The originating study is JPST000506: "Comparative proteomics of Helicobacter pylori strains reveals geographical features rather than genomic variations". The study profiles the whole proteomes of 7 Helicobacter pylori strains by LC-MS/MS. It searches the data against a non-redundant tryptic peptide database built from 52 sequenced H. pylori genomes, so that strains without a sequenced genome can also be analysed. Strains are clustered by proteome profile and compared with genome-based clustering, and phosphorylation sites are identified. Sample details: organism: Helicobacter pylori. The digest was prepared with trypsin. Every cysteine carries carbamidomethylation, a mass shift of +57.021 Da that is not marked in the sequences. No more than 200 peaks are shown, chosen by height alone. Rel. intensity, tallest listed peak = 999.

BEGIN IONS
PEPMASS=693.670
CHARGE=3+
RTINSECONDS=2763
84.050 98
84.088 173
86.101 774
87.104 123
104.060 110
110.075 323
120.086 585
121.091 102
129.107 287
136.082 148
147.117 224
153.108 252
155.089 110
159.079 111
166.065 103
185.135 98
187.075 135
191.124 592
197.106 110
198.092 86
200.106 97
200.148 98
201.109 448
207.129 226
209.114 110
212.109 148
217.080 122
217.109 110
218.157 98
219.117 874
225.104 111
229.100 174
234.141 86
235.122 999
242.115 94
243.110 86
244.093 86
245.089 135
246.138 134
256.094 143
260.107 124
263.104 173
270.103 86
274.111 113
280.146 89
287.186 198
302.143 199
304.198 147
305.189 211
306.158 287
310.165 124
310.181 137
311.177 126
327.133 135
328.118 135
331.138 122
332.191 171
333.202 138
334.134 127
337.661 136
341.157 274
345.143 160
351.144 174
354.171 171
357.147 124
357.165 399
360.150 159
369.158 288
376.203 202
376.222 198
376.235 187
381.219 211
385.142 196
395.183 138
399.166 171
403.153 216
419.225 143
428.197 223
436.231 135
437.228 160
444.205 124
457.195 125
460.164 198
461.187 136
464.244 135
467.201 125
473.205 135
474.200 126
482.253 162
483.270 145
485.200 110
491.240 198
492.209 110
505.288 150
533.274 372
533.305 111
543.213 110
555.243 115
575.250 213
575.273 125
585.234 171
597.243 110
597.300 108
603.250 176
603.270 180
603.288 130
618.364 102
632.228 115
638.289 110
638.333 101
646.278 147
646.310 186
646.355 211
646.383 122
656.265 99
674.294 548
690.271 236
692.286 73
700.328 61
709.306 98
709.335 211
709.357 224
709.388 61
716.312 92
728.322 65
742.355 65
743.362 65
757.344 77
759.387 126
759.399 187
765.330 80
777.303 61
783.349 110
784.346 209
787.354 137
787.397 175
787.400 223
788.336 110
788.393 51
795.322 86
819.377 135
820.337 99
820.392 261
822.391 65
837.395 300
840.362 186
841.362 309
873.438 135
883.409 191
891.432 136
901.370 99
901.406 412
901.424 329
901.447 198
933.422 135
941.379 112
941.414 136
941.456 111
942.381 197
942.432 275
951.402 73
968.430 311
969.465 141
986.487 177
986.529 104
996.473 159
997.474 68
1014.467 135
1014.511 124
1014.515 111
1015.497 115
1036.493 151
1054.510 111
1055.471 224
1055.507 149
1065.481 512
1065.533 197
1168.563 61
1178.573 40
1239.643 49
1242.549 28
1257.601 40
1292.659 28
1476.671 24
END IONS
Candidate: GSSHPHALNLPMQAFDASAK (0.99)
Modified residues: none
Theoretical neutral mass: 2078.0004 Da
Share of listed intensity explained: 31%
Bond coverage: 15 of 19
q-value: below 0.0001
Order taken from the database: G1-H4, P5-H6
Identified fragments:
- 110.075: imm(H)
- 129.107: y(1)-18
- 147.117: y(1)
- 218.157: y(2)
- 246.138: y(5)^2+
- 256.094: int DAS-18
- 274.111: int DAS
- 287.186: y(3)-18
- 302.143: b(6)^2+
- 305.189: y(3)
- 306.158: int PHA
- 337.661: b(7)^2+
- 341.157: a(4)
- 345.143: int DASA
- 351.144: b(4)-18
- 357.165: int PMQ
- 369.158: b(4)
- 376.222: y(4)
- 419.225: y(8)^2+
- 428.197: int PMQA
- 436.231: int HALN
- 491.240: y(5)
- 533.274: y(10)^2+
- 575.273: a(6)
- 585.234: b(6)-18
- 603.270: b(6)
- 638.333: y(6)
- 646.310: a(7)
- 646.383: int PHALNL
- 674.294: b(7)
- 709.357: y(7)
- 759.399: a(8)
- 787.397: b(8)
- 788.393: b(8) isotope
- 819.377: y(8)-18
- 820.392: y(8)-17
- 837.395: y(8)
- 873.438: a(9)
- 883.409: b(9)-18
- 901.424: b(9)
- 951.402: y(9)-17
- 968.430: y(9)
- 986.529: a(10)
- 996.473: b(10)-18
- 997.474: b(10)-18 isotope
- 1014.515: b(10)
- 1065.481: y(10)
- 1178.573: y(11)
- 1292.659: y(12)